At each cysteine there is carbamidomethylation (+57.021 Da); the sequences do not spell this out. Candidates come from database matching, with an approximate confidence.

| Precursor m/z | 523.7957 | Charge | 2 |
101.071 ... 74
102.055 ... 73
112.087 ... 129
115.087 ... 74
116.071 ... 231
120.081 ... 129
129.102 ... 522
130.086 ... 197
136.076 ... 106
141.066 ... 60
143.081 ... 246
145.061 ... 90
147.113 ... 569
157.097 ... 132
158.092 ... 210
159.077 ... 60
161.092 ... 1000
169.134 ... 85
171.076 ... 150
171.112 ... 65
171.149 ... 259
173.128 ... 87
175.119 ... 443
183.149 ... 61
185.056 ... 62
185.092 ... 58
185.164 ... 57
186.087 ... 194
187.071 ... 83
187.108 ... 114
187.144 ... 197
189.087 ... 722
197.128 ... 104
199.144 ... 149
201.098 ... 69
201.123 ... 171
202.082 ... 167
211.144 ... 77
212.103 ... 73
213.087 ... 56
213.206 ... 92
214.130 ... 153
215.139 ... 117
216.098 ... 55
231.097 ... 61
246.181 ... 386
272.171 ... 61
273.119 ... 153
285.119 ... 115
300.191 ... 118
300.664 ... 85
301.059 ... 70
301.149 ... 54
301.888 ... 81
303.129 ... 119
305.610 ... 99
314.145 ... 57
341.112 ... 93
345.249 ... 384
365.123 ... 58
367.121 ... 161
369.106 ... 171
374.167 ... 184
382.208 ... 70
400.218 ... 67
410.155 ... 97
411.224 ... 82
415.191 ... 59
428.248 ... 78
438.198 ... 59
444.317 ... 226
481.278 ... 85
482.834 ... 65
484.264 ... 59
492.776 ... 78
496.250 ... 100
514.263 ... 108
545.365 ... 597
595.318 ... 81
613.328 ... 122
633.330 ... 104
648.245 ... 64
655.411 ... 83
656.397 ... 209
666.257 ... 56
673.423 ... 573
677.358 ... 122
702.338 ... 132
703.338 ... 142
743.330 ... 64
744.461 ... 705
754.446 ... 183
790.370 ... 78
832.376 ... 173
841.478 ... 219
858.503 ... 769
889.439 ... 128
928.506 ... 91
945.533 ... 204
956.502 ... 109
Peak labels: {"147.11": "y1 +K", "246.18": "y2 +V", "345.25": "y3 +V", "444.32": "y4 +V", "545.37": "y5 +T", "673.42": "y6 +Q", "744.46": "y7 +A", "858.50": "y8 +N", "945.53": "y9 +S", "189.09": "b2 +TS", "303.13": "b3 +N", "374.17": "b4 +A", "702.34": "b7 +QTV", "129.10": "y1-H2O", "130.09": "y1-NH3", "655.41": "y6-H2O", "656.40": "y6-NH3", "841.48": "y8-NH3", "928.51": "y9-NH3", "171.08": "b2-H2O", "285.12": "b3-H2O", "161.09": "a2", "158.09": "internal NA-CO", "171.15": "internal VV-CO", "173.13": "internal TV-CO", "186.09": "internal NA", "199.14": "internal VV", "201.12": "internal TV", "202.08": "internal SN", "273.12": "internal SNA", "300.19": "internal TVV", "301.15": "internal AQT", "314.15": "internal NAQ", "400.22": "internal AQTV", "415.19": "internal NAQT", "428.25": "internal QTVV", "101.07": "Q immonium"}
Top candidate: TSNAQTVVVK
Probability correct: 0.99
Modifications: none
Explained intensity: 61%
Backbone bonds with an ion: 9 of 9
Measured neutral mass: 1045.577 Da
Stretches of unproven order: none

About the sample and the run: Sample organism: Stylophora pistillata. Bleached skeletal powder cross-linked with BS3 (5 or 10 mM), decalcified in 0.5 M EDTA into soluble and insoluble fractions, SDS-PAGE stacked, in-gel trypsin digestion; C18 reversed-phase LC-MS/MS on Q Exactive HF, cross-link search. Experimental condition: material: skeleton (cleaned skeletal powder); treatment: BS3 cross-linking; extract: EDTA-insoluble skeletal organic matrix. Protein cleavage by trypsin. Which instrument? Q Exactive HF.